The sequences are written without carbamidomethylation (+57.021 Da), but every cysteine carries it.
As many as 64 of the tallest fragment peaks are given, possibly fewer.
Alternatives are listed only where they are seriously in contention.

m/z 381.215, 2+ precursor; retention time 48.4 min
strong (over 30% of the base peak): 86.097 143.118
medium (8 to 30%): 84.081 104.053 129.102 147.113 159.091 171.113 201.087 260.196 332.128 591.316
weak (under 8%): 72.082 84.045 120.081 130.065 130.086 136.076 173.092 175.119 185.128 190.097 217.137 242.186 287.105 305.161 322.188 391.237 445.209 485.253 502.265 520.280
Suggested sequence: GLAEMLK
Match probability: 99%
Calculated monoisotopic mass: 760.4153 Da
Cleavages seen: 5 of 6
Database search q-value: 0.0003
Order not shown by the fragments: G1-L2
Annotation: 147.113 -> y1, 260.196 -> y2, 391.237 -> y3, 520.280 -> y4, 591.316 -> y5, 171.113 -> b2, 129.102 -> y1-H2O, 130.086 -> y1-NH3, 242.186 -> y2-H2O, 502.265 -> y4-H2O, 143.118 -> a2, 173.092 -> internal-AE-CO, 185.128 -> internal-LA, 201.087 -> internal-AE, 332.128 -> internal-AEM, 445.209 -> internal-LAEM, 84.045 -> imm E-H2O, 84.081 -> imm K-NH3, 86.097 -> imm L/I, 104.053 -> imm M

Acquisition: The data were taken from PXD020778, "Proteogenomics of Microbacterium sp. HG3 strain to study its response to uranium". Sampled organism(s): Microbacterium sp. The sample: strain: HG3. Digestion was done with trypsin. Instrument: Q Exactive HF.